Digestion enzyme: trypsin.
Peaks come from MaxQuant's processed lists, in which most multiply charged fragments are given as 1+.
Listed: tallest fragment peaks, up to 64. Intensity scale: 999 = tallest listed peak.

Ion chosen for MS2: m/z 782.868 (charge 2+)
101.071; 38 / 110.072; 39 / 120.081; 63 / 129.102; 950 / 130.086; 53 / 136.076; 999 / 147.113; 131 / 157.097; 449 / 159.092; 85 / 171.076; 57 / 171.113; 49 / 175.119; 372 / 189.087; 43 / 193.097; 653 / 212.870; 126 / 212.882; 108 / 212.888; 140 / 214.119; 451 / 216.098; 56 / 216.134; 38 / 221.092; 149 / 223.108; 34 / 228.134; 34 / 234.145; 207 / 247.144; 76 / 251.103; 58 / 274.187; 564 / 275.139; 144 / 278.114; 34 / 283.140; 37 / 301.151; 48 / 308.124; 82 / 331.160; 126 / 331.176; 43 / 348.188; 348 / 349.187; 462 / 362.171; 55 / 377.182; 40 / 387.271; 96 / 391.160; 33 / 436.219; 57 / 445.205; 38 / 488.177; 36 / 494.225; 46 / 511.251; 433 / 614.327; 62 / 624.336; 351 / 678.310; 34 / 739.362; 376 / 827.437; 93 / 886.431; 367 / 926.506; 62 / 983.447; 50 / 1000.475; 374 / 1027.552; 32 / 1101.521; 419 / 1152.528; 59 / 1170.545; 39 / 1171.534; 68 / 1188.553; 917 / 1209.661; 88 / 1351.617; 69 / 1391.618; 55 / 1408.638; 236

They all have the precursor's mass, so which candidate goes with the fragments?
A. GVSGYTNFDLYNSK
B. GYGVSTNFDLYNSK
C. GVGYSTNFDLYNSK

Selected: C, GVGYSTNFDLYNSK.

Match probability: 0.99
Fragment matches: 147.113 y(1), 234.145 y(2), 348.188 y(3), 511.251 y(4), 624.336 y(5), 739.362 y(6), 886.431 y(7), 1000.475 y(8), 1101.521 y(9), 1188.553 y(10), 1351.617 y(11), 1408.638 y(12), 157.097 b(2), 214.119 b(3), 377.182 b(4), 130.086 y(1)-NH3, 216.134 y(2)-H2O, 331.160 y(3)-NH3, 494.225 y(4)-NH3, 983.447 y(8)-NH3, 1170.545 y(10)-H2O, 1171.534 y(10)-NH3, 1391.618 y(12)-NH3, 129.102 a(2), 349.187 a(4), 171.076 int ST-H2O, 189.087 int ST, 193.097 int GY-CO, 216.098 int TN, 221.092 int GY, 223.108 int YS-CO, 251.103 int YS, 278.114 int YN, 308.124 int GYS, 120.081 immonium F, 136.076 immonium Y